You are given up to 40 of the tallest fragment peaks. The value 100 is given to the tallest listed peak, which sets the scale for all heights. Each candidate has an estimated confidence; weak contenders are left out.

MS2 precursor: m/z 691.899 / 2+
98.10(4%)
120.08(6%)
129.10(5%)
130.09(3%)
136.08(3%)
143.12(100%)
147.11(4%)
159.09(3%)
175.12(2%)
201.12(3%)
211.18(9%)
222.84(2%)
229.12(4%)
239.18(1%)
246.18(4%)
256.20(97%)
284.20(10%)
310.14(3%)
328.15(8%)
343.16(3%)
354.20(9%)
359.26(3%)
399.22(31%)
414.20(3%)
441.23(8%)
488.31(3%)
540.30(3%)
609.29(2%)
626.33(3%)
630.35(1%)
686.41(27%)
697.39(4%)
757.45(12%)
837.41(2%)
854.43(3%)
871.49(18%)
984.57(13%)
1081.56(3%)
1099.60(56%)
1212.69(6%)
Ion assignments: {"147.11": "y(1)", "246.18": "y(2)", "359.26": "y(3)", "488.31": "y(4)", "686.41": "y(6)", "757.45": "y(7)", "871.49": "y(8)", "984.57": "y(9)", "1099.60": "y(10)", "1212.69": "y(11)", "284.20": "b(2)", "399.22": "b(3)", "697.39": "b(6)", "129.10": "y(1)-H2O", "130.09": "y(1)-NH3", "143.12": "a(1)", "256.20": "a(2)", "201.12": "int ID-CO", "229.12": "int ID", "310.14": "int PTE-H2O", "328.15": "int PTE", "343.16": "int DLN", "414.20": "int DLNA", "441.23": "int PTEI", "540.30": "int PTEIV"}
Ranking:
- [+57.0215]-LIDLNAPTEIVK (prob. 0.80)

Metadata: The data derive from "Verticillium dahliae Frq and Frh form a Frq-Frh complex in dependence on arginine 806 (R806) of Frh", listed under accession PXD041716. The sample was sourced from Verticillium dahliae JR2. Experimental condition: strain: JR2; material: mycelium; medium: simulated xylem medium; time: 2 days; extract: GFP pull-down eluate. Cleaved with trypsin. Note that the instrument was Q Exactive HF. Where isotope peaks gave a fragment's charge, it was converted to its singly charged m/z.